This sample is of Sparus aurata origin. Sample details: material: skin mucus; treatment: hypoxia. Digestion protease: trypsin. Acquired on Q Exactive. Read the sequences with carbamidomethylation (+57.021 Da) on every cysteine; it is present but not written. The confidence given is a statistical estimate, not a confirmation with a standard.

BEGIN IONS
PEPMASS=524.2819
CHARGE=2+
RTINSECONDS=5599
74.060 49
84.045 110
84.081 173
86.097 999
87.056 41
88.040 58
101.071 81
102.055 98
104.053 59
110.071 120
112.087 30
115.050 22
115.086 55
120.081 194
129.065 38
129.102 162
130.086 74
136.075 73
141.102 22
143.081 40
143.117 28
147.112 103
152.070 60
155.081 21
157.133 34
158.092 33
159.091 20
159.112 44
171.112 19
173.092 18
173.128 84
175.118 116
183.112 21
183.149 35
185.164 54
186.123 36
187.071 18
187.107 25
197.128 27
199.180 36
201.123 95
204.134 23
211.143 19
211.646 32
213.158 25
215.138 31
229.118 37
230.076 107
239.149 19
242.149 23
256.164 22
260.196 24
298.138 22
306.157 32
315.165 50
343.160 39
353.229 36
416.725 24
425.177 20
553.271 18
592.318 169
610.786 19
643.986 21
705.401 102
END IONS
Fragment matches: 86.10 Imm-L/I, 87.06 a2+, 88.04 Imm-D, 112.09 Imm-R-NH3, 115.05 b2+, 120.08 Imm-F, 143.12 int IG-CO, 158.09 y1-NH3+, 171.11 int IG, 175.12 y1+, 201.12 int DL-CO, 229.12 int DL, 230.08 b3+, 315.17 a4+, 343.16 b4+, 592.32 y5+, 705.40 y6+
Top candidate: GGDLIGNFVR (high)
Modifications: none
Share of listed intensity explained: 49%
Cleavages seen: 5 of 9
Source protein: Phosducin-like (PDCL, A0A671XNN1)
Position in protein: 242-251
Species: Sparus aurata